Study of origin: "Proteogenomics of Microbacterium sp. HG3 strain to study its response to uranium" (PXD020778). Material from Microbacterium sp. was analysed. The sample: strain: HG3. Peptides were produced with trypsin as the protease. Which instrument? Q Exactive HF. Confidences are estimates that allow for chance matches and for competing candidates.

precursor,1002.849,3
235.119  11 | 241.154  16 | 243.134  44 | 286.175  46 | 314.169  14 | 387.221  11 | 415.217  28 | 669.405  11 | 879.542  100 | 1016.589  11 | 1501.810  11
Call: TALEAGADVNTEPHVAHNYHPLPVNIAR [0.60]; or another sequence or form [0.40]
Marked peaks: 669.41: y6 | 879.54: y8 | 1016.59: y9 | 1501.81: y13 | 286.18: b3 | 415.22: b4 | 387.22: a4 | 235.12: PH internal | 243.13: LE internal | 314.17: ALE internal